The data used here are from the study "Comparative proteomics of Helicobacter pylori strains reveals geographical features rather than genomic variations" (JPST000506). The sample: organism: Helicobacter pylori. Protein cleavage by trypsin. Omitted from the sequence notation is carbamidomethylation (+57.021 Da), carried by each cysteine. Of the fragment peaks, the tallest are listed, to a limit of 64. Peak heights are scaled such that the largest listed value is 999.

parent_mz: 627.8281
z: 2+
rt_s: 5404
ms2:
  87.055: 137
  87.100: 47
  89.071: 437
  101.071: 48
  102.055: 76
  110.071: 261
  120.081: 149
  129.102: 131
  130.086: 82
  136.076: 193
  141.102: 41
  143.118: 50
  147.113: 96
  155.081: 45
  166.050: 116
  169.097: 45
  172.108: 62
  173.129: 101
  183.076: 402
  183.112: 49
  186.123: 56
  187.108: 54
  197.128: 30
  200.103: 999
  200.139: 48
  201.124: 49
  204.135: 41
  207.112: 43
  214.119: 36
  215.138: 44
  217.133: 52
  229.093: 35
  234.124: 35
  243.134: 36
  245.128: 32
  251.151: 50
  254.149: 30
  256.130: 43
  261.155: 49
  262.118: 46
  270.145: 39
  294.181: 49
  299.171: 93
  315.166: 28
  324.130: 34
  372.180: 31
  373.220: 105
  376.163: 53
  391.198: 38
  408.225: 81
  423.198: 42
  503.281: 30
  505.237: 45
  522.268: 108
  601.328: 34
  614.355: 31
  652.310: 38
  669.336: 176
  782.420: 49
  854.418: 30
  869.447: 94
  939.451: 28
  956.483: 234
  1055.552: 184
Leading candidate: AQVSSIFNNFK, probability 0.99
Modified residues: none
Formula: C57H87N15O17
Mass error: +1.0 ppm
Intensity explained: 63%
Bond coverage: 9 of 10
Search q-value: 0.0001
Order not shown by the fragments: A1-Q2
Ions assigned: 200.103 = b2, 183.076 = b2-NH3, 956.483 = y8, 1055.552 = y9, 669.336 = y5, 120.081 = imm. F, 87.055 = imm. N, 129.102 = y1-H2O, 522.268 = y4, 173.129 = int. SI-CO, 147.113 = y1, 869.447 = y7, 299.171 = b3, 130.086 = y1-NH3, 408.225 = y3, 172.108 = a2, 187.108 = int. VS, 376.163 = int. FNN, 782.420 = y6, 294.181 = y2, 183.112 = int. SI-H2O, 201.124 = int. SI, 101.071 = imm. Q, 262.118 = int. FN, 169.097 = int. VS-H2O, 505.237 = y4-NH3, 391.198 = y3-NH3, 652.310 = y5-NH3, 234.124 = int. FN-CO, 229.093 = int. NN, 315.166 = int. QVS, 939.451 = y8-NH3